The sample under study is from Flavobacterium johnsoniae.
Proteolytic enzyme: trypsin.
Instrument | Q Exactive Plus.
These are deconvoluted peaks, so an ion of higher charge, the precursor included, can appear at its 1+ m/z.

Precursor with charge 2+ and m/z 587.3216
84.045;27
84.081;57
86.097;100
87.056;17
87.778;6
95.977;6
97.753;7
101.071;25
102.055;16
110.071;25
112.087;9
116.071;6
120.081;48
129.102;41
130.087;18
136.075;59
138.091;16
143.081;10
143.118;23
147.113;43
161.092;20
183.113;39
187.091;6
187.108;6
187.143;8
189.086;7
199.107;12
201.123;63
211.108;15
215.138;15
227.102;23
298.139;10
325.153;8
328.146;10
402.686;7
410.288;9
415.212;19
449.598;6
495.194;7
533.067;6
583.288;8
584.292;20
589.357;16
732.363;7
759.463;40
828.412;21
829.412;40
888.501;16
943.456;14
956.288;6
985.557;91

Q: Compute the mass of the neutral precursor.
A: First m/z − 1.00728, then × 2: 1172.629 Da.

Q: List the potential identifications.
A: TSPEAVVELTK [0.99]

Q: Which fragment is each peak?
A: 147.113 (y1), 589.357 (y5), 759.463 (y7), 888.501 (y8), 985.557 (y9), 189.086 (b2), 129.102 (y1-H2O), 130.087 (y1-NH3), 161.092 (a2), 298.139 (internal-PEA), 84.045 (immonium E-H2O), 84.081 (immonium K-NH3), 86.097 (immonium L/I), 102.055 (immonium E)

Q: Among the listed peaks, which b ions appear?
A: b2.

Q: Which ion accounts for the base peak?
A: m/z 86.097 is labelled immonium L/I, which refers to the immonium ion of leucine or isoleucine.

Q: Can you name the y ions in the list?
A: y1, y5, y7, y8 and y9.